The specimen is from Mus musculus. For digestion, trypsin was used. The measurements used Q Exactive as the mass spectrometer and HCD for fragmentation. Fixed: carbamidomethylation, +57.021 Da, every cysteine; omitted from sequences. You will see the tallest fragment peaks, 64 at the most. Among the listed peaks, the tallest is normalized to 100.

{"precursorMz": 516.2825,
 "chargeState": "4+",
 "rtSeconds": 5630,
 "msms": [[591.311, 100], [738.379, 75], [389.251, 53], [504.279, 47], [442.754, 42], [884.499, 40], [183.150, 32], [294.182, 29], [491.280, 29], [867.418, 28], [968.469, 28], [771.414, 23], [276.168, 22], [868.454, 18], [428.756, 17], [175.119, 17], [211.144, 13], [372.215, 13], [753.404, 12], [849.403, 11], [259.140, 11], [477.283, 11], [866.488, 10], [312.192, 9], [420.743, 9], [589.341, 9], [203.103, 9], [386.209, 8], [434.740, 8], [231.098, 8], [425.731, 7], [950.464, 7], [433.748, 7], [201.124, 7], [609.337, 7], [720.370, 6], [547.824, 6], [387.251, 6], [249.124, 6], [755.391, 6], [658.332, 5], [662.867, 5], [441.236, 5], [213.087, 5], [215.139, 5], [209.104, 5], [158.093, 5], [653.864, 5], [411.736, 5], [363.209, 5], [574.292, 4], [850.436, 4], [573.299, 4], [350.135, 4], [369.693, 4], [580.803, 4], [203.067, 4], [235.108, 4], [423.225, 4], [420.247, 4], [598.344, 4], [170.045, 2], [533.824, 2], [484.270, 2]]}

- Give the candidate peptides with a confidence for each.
  FKHASSILPITEFSDITR, confident

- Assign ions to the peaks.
  175.119 [y1+], 389.251 [y3+], 504.279 [y4+], 591.311 [y5+], 738.379 [y6+], 369.693 [y6++], 867.418 [y7+], 968.469 [y8+], 276.168 [b2+], 484.270 [b4+], 658.332 [b6+], 771.414 [b7+], 386.209 [b7++], 884.499 [b8+], 442.754 [b8++], 491.280 [b9++], 547.824 [b10++], 598.344 [b11++], 662.867 [b12++], 158.093 [y1-NH3+], 573.299 [y5-H2O+], 720.370 [y6-H2O+], 849.403 [y7-H2O+], 950.464 [y8-H2O+], 580.803 [y10-H2O++], 753.404 [b7-H2O+], 866.488 [b8-H2O+], 433.748 [b8-H2O++], 589.341 [b11-H2O++], 653.864 [b12-H2O++], 183.150 [internal LP-CO], 201.124 [internal SI], 203.067 [internal SD], 203.103 [internal TE-CO], 209.104 [internal HA], 211.144 [internal LP], 213.087 [internal TE-H2O], 215.139 [internal IT], 231.098 [internal TE], 235.108 [internal FS], 294.182 [internal PIT-H2O], 312.192 [internal PIT], 350.135 [internal FSD], 441.236 [internal PITE]

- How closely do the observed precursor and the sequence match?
  Referenced to the computed m/z of 516.2796, the error is +5.5 ppm.